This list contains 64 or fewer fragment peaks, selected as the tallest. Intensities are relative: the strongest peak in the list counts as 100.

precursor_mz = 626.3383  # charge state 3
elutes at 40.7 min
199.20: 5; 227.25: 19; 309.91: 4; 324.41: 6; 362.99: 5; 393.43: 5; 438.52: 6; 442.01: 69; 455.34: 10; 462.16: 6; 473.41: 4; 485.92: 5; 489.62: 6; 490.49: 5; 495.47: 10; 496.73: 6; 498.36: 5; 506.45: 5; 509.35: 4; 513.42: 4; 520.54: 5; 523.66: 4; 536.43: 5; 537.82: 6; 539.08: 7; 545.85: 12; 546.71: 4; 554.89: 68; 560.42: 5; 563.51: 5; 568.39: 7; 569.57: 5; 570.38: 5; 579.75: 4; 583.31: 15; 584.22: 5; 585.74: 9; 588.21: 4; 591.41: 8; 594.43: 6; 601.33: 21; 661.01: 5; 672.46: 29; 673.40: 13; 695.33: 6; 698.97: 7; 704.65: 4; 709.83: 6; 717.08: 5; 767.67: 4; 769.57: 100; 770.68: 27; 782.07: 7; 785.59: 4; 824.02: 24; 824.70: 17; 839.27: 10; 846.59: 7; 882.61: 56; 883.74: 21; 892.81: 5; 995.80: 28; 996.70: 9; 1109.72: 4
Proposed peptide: TETKPLVPEPLAPNAGDK
Posterior probability: 0.99
Theoretical neutral mass: 1875.9942 Da
Protein: histone acetyltransferase (nej, M9MS40)
Annotation:
199.20: 5 <?>; 227.25: 19 <?>; 309.91: 4 <?>; 324.41: 6 <?>; 362.99: 5 <?>; 393.43: 5 <?>; 438.52: 6 <?>; 442.01: 69 <y9(2+)>; 455.34: 10 <?>; 462.16: 6 <?>; 473.41: 4 <?>; 485.92: 5 <?>; 489.62: 6 <?>; 490.49: 5 <?>; 495.47: 10 <?>; 496.73: 6 <?>; 498.36: 5 <?>; 506.45: 5 <y10(2+)>; 509.35: 4 <?>; 513.42: 4 <?>; 520.54: 5 <?>; 523.66: 4 <?>; 536.43: 5 <?>; 537.82: 6 <?>; 539.08: 7 <?>; 545.85: 12 <y11-18(2+)>; 546.71: 4 <?>; 554.89: 68 <y11(2+)>; 560.42: 5 <?>; 563.51: 5 <?>; 568.39: 7 <?>; 569.57: 5 <?>; 570.38: 5 <?>; 579.75: 4 <?>; 583.31: 15 <y6-18>; 584.22: 5 <y6-18 iso1>; 585.74: 9 <?>; 588.21: 4 <?>; 591.41: 8 <?>; 594.43: 6 <?>; 601.33: 21 <y6>; 661.01: 5 <y13(2+)>; 672.46: 29 <y7>; 673.40: 13 <y7 iso1>; 695.33: 6 <?>; 698.97: 7 <?>; 704.65: 4 <?>; 709.83: 6 <?>; 717.08: 5 <?>; 767.67: 4 <?>; 769.57: 100 <b7>; 770.68: 27 <b7 iso1>; 782.07: 7 <?>; 785.59: 4 <y8>; 824.02: 24 <y16(2+)>; 824.70: 17 <?>; 839.27: 10 <?>; 846.59: 7 <?>; 882.61: 56 <y9>; 883.74: 21 <y9 iso1>; 892.81: 5 <?>; 995.80: 28 <?>; 996.70: 9 <?>; 1109.72: 4 <?>

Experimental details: Sample species: Drosophila melanogaster. Sample details: strain: S2; material: cells, immunoprecipitated gel band. Digest: trypsin. Instrument and fragmentation method: LTQ Orbitrap Elite, CID. Fragment masses are of low resolution, good to about 0.5 m/z.